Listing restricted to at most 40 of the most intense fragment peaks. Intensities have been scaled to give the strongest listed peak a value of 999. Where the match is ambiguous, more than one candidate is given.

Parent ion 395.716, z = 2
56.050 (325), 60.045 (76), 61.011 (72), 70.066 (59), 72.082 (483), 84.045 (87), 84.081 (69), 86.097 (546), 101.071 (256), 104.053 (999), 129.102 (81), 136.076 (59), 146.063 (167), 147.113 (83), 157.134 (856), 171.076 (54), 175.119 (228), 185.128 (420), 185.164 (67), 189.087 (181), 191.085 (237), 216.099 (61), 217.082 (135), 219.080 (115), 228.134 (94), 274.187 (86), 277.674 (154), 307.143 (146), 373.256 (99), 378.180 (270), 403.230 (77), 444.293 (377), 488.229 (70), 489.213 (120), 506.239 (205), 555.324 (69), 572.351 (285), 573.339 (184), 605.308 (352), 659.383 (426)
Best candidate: MSQAVVR, probability 99%
Modifications: none; Elemental formula: C32H59N11O10S; Calculated monoisotopic mass: 789.4167 Da; Share of listed intensity explained: 44%; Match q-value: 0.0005; Source protein: RidA family protein (F7D13_08210, A0ABX6EHV2); Position in protein: 13-19; Observed mass: 789.417 Da; Stretches of unproven order: none
Peaks accounted for: 60.045 imm. S | 72.082 imm. V | 84.045 imm. Q-NH3 | 101.071 imm. Q | 104.053 imm. M | 175.119 y1 | 191.085 a2 | 219.080 b2 | 274.187 y2 | 373.256 y3 | 444.293 y4 | 555.324 y5-NH3 | 572.351 y5 | 659.383 y6

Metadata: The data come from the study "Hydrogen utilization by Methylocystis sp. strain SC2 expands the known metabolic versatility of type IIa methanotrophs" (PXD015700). The sample analysed here came from Methylocystis hydrogenophila. Conditions of this sample: strain: SC2; material: cells. Digestion protease: trypsin. Recorded on Q Exactive.